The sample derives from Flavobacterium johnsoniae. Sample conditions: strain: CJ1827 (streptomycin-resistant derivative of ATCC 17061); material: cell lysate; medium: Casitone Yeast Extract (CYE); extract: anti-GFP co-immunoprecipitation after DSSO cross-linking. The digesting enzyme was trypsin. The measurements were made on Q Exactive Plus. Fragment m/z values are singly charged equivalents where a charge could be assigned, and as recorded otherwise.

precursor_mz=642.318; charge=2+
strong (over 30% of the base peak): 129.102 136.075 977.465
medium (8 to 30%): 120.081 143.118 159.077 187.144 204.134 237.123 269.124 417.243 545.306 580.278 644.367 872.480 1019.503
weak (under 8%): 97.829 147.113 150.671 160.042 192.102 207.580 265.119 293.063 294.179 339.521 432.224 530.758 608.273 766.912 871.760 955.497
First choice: YTM[+15.9949]DIVQNVKG
Match probability: 99%
Competing matches: nothing close
Modifications: oxidation on M3
Chemical formula: C55H90N14O19S
Calculated mass: 1282.6227 Da
Backbone bonds with an ion: 6 of 10
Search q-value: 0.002
Source protein: Outer membrane lipoprotein-sorting protein (SAMN05444388_106153, A0A1M5Q2X5)
Protein positions: 142-152
Observed mass: 1282.621 Da
Specificity: one end was not made by the enzyme
Peaks accounted for:
136.075 Y immonium
204.134 y2
237.123 a2
265.119 b2
417.243 y4
545.306 y5
644.367 y6
872.480 y8
1019.503 y9